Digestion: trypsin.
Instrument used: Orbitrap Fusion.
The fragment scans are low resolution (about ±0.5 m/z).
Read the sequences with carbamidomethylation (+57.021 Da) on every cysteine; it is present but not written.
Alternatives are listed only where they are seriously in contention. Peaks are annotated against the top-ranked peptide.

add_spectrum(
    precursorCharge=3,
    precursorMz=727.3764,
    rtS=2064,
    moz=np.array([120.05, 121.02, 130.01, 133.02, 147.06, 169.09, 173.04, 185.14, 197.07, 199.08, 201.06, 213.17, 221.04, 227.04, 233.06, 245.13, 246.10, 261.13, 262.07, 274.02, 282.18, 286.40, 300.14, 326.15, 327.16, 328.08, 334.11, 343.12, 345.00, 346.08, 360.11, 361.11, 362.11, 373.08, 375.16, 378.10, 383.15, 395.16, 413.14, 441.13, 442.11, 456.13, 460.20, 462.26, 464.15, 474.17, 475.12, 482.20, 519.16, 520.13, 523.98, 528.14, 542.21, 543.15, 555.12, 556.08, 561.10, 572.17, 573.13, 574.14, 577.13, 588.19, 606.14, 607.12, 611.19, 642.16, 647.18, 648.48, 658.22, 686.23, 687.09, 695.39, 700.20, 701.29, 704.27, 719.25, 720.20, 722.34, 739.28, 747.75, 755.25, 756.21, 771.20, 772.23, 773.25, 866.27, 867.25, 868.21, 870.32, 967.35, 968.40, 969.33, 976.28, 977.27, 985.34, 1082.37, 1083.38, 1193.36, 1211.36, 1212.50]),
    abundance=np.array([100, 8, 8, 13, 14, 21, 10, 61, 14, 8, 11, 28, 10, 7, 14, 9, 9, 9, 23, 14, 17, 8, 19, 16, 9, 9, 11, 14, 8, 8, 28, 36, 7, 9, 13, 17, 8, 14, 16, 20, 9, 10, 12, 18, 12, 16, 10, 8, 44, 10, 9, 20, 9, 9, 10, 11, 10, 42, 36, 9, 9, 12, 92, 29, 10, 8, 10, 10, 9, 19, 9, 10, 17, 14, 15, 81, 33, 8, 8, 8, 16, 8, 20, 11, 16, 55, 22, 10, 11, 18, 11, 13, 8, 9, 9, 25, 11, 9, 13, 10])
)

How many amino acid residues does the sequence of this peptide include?
20 residues in total.

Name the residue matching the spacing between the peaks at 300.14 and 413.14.
Between the peaks lies a gap of 113.00, matching leucine or isoleucine (L/I), for which the residue mass is 113.08.

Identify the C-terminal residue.
It is lysine (K).

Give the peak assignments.
F immonium = 120.05, y6 = 606.14, y7 = 719.25, a2 = 185.14, y8 = 866.27, y5 = 519.16, y7 13C = 720.20, y6 13C = 607.12, y10 = 1082.37, y2 = 262.07, y8 13C = 867.25, b6 = 686.23, b3 = 300.14, y4 = 462.26, y9 = 967.35, b7-H2O = 755.25, b7 = 773.25, b4 = 413.14, y13++ = 704.27, y1 = 147.06, b4-H2O = 395.16, y3 = 375.16, b9 = 969.33, y11 = 1211.36, y6-H2O = 588.19, b8 = 870.32, y9 13C = 968.40, y10 13C = 1083.38, y11 13C = 1212.50, y5 13C = 520.13, b5-H2O = 555.12, a6 or b12++ = 658.22, b6 13C = 687.09, b7-H2O 13C = 756.21, y14++ = 747.75, b13-H2O++ = 722.34, y1-NH3 = 130.01

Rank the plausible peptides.
VISLCISPVEDTFLSGSLDK
Conf.: 0.99

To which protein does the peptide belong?
WD repeat-containing protein 82 (Wdr82, Q9VLN1, Drosophila melanogaster), residues 112 to 131.

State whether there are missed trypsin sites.
No.

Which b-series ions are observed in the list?
b3, b4, b6, b7, b8 and b9.